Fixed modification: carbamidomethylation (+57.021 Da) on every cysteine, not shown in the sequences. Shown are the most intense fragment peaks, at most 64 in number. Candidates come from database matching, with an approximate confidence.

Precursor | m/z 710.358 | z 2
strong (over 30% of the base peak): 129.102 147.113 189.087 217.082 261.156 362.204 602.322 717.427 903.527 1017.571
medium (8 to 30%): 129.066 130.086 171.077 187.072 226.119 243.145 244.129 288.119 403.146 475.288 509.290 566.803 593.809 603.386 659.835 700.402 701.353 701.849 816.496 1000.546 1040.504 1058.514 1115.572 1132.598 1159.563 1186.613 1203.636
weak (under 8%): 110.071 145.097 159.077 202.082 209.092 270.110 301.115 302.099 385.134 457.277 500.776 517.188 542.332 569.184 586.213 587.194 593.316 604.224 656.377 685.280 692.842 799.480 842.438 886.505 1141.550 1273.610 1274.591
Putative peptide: TDADNSVNKLTNK, 0.99
PTMs: none
Chemical formula: C57H98N18O24
Share of listed intensity explained: 89%
Bonds covered: 12 of 12
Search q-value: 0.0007
Protein match: Laminin subunit alpha-3 (LAMA3, Q16787)
Residues: 2333-2345
Protein's organism: Homo sapiens
Assigned peaks: [(129.102, "y1-H2O"), (130.086, "y1-NH3"), (147.113, "y1"), (159.077, "DA-CO internal"), (187.072, "DA internal"), (189.087, "a2"), (202.082, "NS internal"), (217.082, "b2"), (243.145, "y2-H2O"), (244.129, "y2-NH3"), (261.156, "y2"), (270.110, "b3-H2O"), (288.119, "b3"), (301.115, "ADN internal"), (302.099, "DAD internal"), (362.204, "y3"), (385.134, "b4-H2O"), (403.146, "b4"), (457.277, "y4-H2O"), (475.288, "y4"), (500.776, "y9-NH3 2+"), (509.290, "y9 2+"), (517.188, "b5"), (566.803, "y10 2+"), (586.213, "b6-H2O"), (587.194, "b6-NH3"), (593.316, "y11-H2O 2+"), (593.809, "y11-NH3 2+"), (602.322, "y11 2+"), (603.386, "y5"), (604.224, "b6"), (659.835, "y12 2+"), (685.280, "b7-H2O"), (700.402, "y6-NH3"), (701.353, "parent-H2O 2+"), (701.849, "parent-NH3 2+"), (717.427, "y6"), (816.496, "y7"), (886.505, "y8-NH3"), (903.527, "y8"), (1000.546, "y9-NH3"), (1017.571, "y9"), (1040.504, "b10-H2O"), (1058.514, "b10"), (1115.572, "y10-NH3"), (1132.598, "y10"), (1141.550, "b11-H2O"), (1159.563, "b11"), (1186.613, "y11-NH3"), (1203.636, "y11"), (1273.610, "b12")]

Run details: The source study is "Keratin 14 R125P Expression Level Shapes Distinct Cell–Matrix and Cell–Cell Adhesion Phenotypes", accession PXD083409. Sample species: Homo sapiens. The sample: material: integrin adhesion complexes from keratinocytes; time: 72 h culture; extract: DTBP-crosslinked integrin adhesion complex isolation, in-gel trypsin digestion. The protein sample was treated with trypsin for digestion. Data acquired on Q Exactive HF.